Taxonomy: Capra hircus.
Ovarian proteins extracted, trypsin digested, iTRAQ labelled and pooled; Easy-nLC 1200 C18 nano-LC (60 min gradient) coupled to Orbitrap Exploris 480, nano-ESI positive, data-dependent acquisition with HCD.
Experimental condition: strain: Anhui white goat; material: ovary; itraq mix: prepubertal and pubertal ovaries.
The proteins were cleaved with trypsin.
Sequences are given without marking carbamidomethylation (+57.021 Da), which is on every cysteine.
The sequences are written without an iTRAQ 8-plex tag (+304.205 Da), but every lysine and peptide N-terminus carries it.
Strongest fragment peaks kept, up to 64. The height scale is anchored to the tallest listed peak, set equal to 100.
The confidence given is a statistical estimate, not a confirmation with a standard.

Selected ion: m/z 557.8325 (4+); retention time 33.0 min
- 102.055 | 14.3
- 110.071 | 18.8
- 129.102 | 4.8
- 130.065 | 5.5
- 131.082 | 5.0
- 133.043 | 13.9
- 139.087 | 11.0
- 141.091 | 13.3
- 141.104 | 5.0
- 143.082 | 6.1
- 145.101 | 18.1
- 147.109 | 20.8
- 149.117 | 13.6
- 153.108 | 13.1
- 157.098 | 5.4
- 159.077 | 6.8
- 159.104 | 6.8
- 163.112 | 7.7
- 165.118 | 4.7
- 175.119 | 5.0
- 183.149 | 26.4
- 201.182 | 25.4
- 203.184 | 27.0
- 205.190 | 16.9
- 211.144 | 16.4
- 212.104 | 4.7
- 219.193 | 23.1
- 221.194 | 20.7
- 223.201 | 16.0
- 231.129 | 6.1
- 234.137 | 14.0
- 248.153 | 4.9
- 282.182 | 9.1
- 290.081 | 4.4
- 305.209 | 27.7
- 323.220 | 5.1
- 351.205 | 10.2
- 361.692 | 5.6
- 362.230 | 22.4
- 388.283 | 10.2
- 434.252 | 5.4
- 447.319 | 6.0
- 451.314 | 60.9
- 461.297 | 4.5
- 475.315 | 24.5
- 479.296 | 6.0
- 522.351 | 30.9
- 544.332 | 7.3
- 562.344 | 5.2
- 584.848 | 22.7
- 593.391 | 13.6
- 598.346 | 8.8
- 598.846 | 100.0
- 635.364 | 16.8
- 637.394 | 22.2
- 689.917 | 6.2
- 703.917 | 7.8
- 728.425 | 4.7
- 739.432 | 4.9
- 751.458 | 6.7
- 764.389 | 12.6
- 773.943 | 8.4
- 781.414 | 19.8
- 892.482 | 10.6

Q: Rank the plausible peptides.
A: GLCEKPLASAAAK
How sure: 99%

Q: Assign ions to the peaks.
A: 451.31 -> y1; 522.35 -> y2; 593.39 -> y3; 751.46 -> y5; 362.23 -> b1; 475.32 -> b2; 764.39 -> b4; 598.85 -> b5 2+; 703.92 -> b7 2+; 739.43 -> b8 2+; 773.94 -> b9-H2O 2+; 447.32 -> a2; 282.18 -> internal PLA; 102.06 -> immonium E; 133.04 -> immonium C(cam); 305.21 -> whole tag

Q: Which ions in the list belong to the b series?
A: b1, b2, b4, b5, b7 and b8.